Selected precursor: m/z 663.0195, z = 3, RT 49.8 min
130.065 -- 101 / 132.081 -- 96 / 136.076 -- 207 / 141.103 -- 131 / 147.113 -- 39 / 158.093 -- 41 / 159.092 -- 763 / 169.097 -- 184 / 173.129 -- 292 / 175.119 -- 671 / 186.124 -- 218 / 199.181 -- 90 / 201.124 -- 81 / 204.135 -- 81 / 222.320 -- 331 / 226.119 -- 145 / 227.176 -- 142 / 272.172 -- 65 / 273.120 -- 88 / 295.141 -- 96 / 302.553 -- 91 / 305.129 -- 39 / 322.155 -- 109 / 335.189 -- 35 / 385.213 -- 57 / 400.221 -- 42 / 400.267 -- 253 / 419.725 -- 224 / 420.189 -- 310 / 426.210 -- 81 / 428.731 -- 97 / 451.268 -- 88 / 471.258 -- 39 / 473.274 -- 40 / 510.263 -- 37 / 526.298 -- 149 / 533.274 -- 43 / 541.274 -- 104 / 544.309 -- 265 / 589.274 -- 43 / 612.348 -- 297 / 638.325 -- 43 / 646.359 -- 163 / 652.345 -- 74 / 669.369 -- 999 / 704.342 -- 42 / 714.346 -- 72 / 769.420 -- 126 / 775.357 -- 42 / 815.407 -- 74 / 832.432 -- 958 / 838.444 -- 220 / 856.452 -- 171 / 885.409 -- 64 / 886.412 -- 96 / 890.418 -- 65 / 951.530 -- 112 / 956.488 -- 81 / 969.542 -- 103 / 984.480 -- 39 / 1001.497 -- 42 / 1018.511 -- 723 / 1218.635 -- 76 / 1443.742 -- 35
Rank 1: TVK[Carbamidomethyl]SAPQSIWYGPDRPK
Posterior probability: 0.75
Measured neutral mass: 1986.037 Da
What each peak is: 136.076 immonium Y, 141.103 internal-AP-CO, 147.113 y1, 159.092 immonium W, 169.097 internal-AP, 173.129 a2, 201.124 b2, 226.119 internal-PQ, 335.189 y6++, 385.213 b7++, 400.267 y3, 419.725 b8-H2O++, 426.210 internal-GPDR, 428.731 b8++, 473.274 b4, 526.298 b5-H2O, 544.309 b5, 612.348 y5, 652.345 y6-NH3, 669.369 y6, 769.420 b7, 815.407 y7-NH3, 832.432 y7, 838.444 b8-H2O, 856.452 b8, 951.530 b9-H2O, 969.542 b9, 1001.497 y8-NH3, 1018.511 y8, 1218.635 y10, 1443.742 y12

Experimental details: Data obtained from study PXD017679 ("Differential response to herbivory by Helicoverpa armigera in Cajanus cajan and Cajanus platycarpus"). The sample originates from Cajanus cajan. Experimental condition: material: leaf. The proteins had been digested by trypsin. Mass spectrometer used: Q Exactive HF.